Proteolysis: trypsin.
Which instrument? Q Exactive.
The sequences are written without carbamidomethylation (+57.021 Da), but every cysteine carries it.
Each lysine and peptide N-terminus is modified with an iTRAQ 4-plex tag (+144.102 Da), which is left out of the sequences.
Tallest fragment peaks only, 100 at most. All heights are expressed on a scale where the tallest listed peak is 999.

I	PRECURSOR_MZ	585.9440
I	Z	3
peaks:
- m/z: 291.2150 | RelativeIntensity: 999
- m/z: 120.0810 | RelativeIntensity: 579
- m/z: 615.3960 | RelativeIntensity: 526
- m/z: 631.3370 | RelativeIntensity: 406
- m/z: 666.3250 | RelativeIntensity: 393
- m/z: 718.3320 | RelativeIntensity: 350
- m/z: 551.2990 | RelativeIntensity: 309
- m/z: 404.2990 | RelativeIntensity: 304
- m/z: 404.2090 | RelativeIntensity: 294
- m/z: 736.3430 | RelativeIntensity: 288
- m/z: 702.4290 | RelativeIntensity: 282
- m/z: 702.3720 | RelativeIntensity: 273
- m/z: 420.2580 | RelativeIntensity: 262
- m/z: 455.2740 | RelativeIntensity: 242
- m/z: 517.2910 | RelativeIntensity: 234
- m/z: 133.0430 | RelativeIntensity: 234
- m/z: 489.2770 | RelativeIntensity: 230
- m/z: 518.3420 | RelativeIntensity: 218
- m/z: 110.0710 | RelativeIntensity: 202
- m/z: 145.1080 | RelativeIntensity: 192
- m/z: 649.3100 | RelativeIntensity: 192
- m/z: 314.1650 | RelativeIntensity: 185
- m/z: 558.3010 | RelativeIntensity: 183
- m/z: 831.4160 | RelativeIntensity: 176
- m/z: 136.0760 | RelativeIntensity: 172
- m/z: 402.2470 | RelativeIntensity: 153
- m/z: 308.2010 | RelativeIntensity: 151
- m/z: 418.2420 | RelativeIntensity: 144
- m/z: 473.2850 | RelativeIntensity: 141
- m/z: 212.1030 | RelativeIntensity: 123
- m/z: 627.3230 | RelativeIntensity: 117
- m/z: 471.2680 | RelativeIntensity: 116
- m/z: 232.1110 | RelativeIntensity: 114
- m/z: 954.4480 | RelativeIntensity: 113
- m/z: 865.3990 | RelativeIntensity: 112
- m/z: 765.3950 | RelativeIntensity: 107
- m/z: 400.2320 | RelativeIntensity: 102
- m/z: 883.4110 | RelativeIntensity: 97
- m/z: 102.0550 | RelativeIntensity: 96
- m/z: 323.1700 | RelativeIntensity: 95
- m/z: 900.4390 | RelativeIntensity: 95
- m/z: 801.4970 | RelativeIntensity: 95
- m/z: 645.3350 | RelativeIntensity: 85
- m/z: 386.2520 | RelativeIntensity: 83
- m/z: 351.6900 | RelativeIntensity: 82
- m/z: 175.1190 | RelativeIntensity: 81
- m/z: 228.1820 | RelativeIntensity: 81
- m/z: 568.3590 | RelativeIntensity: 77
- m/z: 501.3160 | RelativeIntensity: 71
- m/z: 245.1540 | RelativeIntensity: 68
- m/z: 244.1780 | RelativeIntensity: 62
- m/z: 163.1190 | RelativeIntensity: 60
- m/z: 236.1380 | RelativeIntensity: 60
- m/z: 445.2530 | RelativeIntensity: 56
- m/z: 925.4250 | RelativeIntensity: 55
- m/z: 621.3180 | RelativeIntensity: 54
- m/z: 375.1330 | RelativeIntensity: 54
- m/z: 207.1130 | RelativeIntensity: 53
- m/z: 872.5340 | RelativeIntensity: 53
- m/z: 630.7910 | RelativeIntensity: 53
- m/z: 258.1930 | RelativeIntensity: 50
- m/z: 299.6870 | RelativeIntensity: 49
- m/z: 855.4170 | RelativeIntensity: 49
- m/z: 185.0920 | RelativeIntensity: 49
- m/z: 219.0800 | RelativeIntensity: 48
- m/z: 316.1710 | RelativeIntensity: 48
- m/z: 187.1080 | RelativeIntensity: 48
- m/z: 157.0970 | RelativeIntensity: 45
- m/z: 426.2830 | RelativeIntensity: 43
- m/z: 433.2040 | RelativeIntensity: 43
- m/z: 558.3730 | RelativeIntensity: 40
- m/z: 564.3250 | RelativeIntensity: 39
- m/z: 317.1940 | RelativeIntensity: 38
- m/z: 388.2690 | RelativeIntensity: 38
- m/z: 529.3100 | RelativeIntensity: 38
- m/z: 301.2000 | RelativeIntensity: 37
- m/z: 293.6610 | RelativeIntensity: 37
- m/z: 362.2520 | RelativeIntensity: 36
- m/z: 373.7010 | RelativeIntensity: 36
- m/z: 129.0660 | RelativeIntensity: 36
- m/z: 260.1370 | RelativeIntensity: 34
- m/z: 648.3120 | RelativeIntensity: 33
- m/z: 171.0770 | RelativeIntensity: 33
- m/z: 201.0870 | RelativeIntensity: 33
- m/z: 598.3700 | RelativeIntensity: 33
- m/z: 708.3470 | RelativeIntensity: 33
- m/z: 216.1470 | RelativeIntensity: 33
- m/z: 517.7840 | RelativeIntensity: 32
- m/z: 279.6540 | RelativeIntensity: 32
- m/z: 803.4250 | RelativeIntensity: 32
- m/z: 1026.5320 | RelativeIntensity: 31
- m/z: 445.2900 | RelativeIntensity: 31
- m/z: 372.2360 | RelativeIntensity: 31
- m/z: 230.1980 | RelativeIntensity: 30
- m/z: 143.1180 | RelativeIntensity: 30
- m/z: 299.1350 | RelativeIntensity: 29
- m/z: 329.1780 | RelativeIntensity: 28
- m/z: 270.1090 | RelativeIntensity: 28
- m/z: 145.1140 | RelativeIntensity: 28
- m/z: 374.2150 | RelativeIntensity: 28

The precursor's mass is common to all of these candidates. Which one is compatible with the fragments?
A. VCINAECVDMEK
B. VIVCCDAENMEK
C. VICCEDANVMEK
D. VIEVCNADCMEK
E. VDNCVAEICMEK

Final answer: A, VCINAECVDMEK. b and y ions matched in the spectrum: 12 for A, 4 for B, 5 for C, 4 for D and 4 for E.

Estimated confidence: high
Assignments:
  291.2150 y1
  420.2580 y2
  551.2990 y3
  666.3250 y4
  765.3950 y5
  925.4250 y6
  244.1780 b1
  404.2090 b2
  517.2910 b3
  631.3370 b4
  702.3720 b5
  831.4160 b6
  402.2470 y2-H2O
  648.3120 y4-H2O
  803.4250 a6
  375.1330 CVD internal
  102.0550 imm. E
  133.0430 imm. C(cam)
  145.1080 whole tag